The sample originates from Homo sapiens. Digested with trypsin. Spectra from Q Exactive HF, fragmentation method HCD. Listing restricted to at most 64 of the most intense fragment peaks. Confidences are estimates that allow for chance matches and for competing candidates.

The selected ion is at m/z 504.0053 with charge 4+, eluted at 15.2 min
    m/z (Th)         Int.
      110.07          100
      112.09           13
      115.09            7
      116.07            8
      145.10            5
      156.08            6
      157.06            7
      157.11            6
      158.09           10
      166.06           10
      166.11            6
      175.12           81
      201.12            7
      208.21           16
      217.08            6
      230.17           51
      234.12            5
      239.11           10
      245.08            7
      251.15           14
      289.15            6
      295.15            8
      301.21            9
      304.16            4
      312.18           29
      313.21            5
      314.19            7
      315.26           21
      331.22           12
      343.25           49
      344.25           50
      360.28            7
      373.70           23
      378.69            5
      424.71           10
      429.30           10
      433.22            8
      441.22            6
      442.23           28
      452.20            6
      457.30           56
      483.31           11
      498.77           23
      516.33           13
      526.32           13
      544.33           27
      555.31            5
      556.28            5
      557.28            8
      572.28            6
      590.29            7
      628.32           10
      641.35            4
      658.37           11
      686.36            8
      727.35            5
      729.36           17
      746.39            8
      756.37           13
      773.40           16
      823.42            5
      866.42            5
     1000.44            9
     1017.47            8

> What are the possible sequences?
[TMT6plex]-LNSNDEDIHTANERR (confidence 99%)

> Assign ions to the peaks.
* 110.07 = imm. H
* 112.09 = imm. R-NH3
* 157.11 = y1-H2O
* 158.09 = y1-NH3
* 166.11 = y2 2+
* 175.12 = y1
* 217.08 = int DE-CO
* 230.17 = tag ion
* 239.11 = int HT
* 245.08 = int DE
* 251.15 = int IH
* 295.15 = y7 3+
* 313.21 = y2-H2O
* 314.19 = y2-NH3
* 315.26 = a1
* 331.22 = y2
* 343.25 = b1
* 373.70 = y6 2+
* 429.30 = a2
* 433.22 = y7-H2O 2+
* 442.23 = y7 2+
* 457.30 = b2
* 498.77 = y8 2+
* 516.33 = a3
* 526.32 = b3-H2O
* 544.33 = b3
* 556.28 = y9 2+
* 557.28 = y4-NH3
* 628.32 = y5-NH3
* 641.35 = b4-NH3
* 658.37 = b4
* 729.36 = y6-NH3
* 746.39 = y6
* 756.37 = b5-NH3
* 773.40 = b5
* 866.42 = y7-NH3
* 1000.44 = b7-NH3
* 1017.47 = b7